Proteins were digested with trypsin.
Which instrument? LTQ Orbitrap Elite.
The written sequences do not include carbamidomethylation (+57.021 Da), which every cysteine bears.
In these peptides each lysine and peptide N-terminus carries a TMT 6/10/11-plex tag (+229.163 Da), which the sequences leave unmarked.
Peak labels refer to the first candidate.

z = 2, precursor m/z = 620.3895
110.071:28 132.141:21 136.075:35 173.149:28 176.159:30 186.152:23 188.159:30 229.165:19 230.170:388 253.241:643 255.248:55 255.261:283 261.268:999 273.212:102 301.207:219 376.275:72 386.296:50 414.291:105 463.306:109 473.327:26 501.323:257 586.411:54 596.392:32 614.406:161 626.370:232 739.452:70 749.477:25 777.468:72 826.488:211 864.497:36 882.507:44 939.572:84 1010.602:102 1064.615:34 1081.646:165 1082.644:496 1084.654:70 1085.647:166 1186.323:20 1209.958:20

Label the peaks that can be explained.
376.275	y1 +K
463.306	y2 +S
626.370	y3 +Y
739.452	y4 +I
826.488	y5 +S
939.572	y6 +L
301.207	b1 +A
414.291	b2 +L
501.323	b3 +S
614.406	b4 +I
777.468	b5 +Y
864.497	b6 +S
596.392	b4-H2O
273.212	a1
386.296	a2
473.327	a3
586.411	a4
749.477	a5
136.075	immonium Y
230.170	whole tag

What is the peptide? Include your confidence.
ALSIYSK
Match confidence: 0.95

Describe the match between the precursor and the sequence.
The mass error is +0.3 ppm, as the calculated m/z is 620.3893.

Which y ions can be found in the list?
y1, y2, y3, y4, y5 and y6.